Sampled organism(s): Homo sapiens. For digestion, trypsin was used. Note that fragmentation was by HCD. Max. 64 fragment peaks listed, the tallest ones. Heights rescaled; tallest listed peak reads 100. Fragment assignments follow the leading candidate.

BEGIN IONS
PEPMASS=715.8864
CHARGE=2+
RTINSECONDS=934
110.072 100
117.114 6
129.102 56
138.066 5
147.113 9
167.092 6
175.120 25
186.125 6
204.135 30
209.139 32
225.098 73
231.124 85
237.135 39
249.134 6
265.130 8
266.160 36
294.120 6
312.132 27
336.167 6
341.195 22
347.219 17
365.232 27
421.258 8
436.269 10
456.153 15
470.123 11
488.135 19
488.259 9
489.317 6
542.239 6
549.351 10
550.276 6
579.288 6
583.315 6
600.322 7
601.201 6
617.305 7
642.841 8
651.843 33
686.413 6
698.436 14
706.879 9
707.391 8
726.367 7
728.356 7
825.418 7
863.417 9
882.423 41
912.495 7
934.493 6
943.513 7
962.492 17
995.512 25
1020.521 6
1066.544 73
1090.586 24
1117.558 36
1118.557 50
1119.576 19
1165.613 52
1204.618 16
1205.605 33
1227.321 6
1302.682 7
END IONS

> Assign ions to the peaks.
- 110.07: imm H
- 1066.54: y9
- 129.10: y1-H2O
- 1165.61: y10
- 882.42: y7
- 237.14: HV internal
- 266.16: b2
- 651.84: y11++
- 209.14: HV-CO internal
- 204.14: y2
- 365.23: b3
- 995.51: y8
- 1090.59: b9
- 341.20: y3
- 347.22: b3-H2O
- 436.27: b4
- 549.35: b5
- 706.88: precursor-H2O++
- 147.11: y1
- 488.26: y4
- 421.26: HVAL internal
- 642.84: b11++
- 617.31: y5
- 943.51: b8
- 1302.68: y11
- 186.13: y2-H2O
- 583.32: y10++
- 686.41: b6
- 249.13: b2-NH3
- 542.24: HQEF internal

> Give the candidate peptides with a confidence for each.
{"KHVALHQEFHGK": 0.99}

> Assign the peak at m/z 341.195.
The m/z 341.195 peak is y3, meaning the last 3 residues (HGK), charge 1+.

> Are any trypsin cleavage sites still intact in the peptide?
Yes: after K1 (1 in all).

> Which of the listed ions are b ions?
b2, b3, b4, b5, b6, b8, b9 and b11.